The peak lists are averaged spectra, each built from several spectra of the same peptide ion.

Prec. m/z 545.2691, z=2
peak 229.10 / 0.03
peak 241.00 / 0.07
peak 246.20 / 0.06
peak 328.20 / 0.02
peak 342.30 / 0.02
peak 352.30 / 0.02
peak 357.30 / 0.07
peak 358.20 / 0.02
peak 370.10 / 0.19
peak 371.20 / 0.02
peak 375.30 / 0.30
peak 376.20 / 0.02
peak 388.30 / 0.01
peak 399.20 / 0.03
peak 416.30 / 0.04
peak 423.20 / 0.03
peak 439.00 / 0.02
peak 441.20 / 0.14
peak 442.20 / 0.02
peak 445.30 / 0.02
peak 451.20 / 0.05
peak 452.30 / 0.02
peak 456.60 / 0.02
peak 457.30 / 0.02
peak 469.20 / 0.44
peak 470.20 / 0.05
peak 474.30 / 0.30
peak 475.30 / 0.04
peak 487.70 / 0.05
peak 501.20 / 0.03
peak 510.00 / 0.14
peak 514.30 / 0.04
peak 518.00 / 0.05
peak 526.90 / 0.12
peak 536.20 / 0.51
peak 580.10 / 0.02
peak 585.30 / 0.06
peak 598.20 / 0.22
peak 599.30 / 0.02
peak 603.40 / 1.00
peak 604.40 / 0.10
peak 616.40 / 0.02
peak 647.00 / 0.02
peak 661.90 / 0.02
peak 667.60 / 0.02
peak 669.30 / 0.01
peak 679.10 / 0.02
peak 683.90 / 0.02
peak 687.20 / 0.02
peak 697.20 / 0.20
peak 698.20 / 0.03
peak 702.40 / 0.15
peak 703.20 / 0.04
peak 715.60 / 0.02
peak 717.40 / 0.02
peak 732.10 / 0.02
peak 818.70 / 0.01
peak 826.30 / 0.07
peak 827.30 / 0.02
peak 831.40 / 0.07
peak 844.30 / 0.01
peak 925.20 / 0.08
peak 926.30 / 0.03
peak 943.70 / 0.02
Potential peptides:
* EEEVEVEVK: 0.99
Chemical formula: C46H76N10O20; Order not shown by the fragments: V8-K9
Fragment annotation:
mz,ion
246.20,y2
375.30,y3
474.30,y4
603.40,y5
702.40,y6
831.40,y7
416.30,y7^2
616.40,b5
357.30,y3-H2O
457.30,y4-NH3
585.30,y5-H2O
241.00,b2-H2O
370.10,b3-H2O
469.20,b4-H2O
598.20,b5-H2O
697.20,b6-H2O
826.30,b7-H2O
536.20,prec-H2O^2
371.20,b3-H2O iso1
376.20,y3 iso1
470.20,b4-H2O iso1
475.30,y4 iso1
599.30,b5-H2O iso1
604.40,y5 iso1
698.20,b6-H2O iso1
827.30,b7-H2O iso1

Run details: The sample was prepared from Schizosaccharomyces pombe. Fragment ions were generated by CID. Expect fragment mass errors of up to 0.5 m/z.